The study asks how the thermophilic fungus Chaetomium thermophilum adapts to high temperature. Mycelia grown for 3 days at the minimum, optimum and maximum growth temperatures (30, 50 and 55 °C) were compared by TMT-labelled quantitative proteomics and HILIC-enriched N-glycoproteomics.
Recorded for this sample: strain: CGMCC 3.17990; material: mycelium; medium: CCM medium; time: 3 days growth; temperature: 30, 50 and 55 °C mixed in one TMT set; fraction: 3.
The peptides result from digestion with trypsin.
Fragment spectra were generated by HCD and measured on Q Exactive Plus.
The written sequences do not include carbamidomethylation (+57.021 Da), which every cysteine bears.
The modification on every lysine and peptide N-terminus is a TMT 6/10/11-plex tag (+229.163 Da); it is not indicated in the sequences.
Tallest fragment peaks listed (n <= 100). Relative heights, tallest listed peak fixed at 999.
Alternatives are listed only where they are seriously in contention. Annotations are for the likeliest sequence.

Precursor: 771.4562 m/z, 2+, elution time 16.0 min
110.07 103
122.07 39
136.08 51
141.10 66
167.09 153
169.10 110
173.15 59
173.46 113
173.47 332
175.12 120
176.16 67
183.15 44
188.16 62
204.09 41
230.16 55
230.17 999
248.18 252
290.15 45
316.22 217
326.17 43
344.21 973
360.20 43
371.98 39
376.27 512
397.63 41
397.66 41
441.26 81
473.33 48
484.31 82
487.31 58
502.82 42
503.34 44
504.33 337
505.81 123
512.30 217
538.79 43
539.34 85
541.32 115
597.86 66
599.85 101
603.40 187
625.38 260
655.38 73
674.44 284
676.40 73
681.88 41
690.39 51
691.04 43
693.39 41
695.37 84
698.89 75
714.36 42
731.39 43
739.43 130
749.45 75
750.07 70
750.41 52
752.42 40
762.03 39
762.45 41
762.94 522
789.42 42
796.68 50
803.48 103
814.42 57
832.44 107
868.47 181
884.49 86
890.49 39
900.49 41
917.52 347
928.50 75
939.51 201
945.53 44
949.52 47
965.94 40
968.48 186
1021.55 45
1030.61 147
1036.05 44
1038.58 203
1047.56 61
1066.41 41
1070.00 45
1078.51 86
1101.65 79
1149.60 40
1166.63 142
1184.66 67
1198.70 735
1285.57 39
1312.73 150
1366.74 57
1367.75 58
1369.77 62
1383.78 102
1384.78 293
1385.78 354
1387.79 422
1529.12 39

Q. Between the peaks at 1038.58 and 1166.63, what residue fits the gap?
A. Delta = 128.05; match: glutamine (Q) (residue mass 128.06).

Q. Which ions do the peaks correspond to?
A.
y1 +K: 376.27
y2 +Q: 504.33
y3 +V: 603.40
y4 +A: 674.44
y5 +E: 803.48
y6 +N: 917.52
y7 +L: 1030.61
y8 +A: 1101.65
y9 +P: 1198.70
y9(2+): 599.85
b1 +N: 344.21
b2 +P: 441.26
b3 +A: 512.30
b4 +L: 625.38
b5 +N: 739.43
b6 +E: 868.47
b7 +A: 939.51
b8 +V: 1038.58
b9 +Q: 1166.63
y2-NH3: 487.31
y6-NH3: 900.49
b8-NH3: 1021.55
b9-NH3: 1149.60
a1: 316.22
a3: 484.31
p-H2O(2+): 762.45
p-NH3(2+): 762.94
int PA-CO: 141.10
int PA: 169.10
cleaved tag: 230.17

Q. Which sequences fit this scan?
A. NPALNEAVQK 0.99

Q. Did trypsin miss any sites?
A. No.

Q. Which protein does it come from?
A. MIF4G domain-containing protein (CTHT_0071550, G0SFP0, Chaetomium thermophilum), residues 984 to 993.

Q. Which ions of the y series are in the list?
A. y1, y2, y3, y4, y5, y6, y7, y8 and y9.